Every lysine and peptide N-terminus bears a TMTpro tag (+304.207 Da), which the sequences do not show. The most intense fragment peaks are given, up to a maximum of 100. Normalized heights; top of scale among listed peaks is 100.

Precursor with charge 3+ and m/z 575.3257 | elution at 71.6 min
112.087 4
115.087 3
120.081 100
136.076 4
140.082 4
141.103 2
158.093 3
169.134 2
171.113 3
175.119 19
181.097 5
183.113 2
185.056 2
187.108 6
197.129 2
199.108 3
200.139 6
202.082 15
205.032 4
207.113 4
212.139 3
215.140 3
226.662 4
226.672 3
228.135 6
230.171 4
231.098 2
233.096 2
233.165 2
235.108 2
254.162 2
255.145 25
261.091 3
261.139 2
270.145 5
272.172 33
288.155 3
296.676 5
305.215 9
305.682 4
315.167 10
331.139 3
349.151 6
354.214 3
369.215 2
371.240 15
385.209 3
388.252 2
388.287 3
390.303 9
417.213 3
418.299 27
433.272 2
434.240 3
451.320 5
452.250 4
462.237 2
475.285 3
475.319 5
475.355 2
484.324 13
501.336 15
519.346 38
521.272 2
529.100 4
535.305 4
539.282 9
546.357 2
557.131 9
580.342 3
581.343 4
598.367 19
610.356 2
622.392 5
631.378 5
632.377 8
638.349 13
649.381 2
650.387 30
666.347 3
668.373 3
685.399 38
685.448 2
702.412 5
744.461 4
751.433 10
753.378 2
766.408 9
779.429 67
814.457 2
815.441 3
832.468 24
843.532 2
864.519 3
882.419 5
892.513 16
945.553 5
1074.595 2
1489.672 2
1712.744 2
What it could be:
1. ITMELFSNIVPR: very strong, 99%
Formula: C72[13C]7H131N17[15N]2O21S; Calculated monoisotopic mass: 1722.9663 Da; Precursor error: -6.4 ppm; Backbone bonds with an ion: 11 of 11; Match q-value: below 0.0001; From protein: E3 SUMO-protein ligase RanBP2 (RANBP2, P49792)
Annotated peaks:
- 112.087: imm. R-NH3
- 120.081: imm. F
- 158.093: y1-NH3
- 169.134: int(VP-CO)
- 175.119: y1
- 197.129: int(VP)
- 200.139: int(NI-CO)
- 202.082: int(SN)
- 207.113: int(FS-CO)
- 228.135: int(NI)
- 233.096: int(TM)
- 235.108: int(FS)
- 254.162: y2-H2O
- 255.145: y2-NH3
- 261.091: int(ME)
- 272.172: y2
- 305.215: tag ion
- 315.167: int(SNI)
- 331.139: int(FSN-H2O)
- 349.151: int(FSN)
- 354.214: y3-NH3
- 371.240: y3
- 390.303: a1
- 418.299: b1
- 462.237: int(LFSN)
- 484.324: y4
- 501.336: b2-H2O
- 519.346: b2
- 581.343: y5-NH3
- 598.367: y5
- 622.392: a3
- 632.377: b3-H2O
- 650.387: b3
- 668.373: y6-NH3
- 685.399: y6
- 751.433: a4
- 779.429: b4
- 814.457: y7-H2O
- 815.441: y7-NH3
- 832.468: y7
- 864.519: a5
- 892.513: b5
- 945.553: y8
- 1074.595: y9

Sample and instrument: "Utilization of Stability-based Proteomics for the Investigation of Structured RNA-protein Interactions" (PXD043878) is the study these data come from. Derived from Homo sapiens. Sample conditions: strain: LNCaP; material: nuclear lysate. enzyme=trypsin. For these measurements the instrument was Orbitrap Exploris 480 and fragmentation was done by HCD.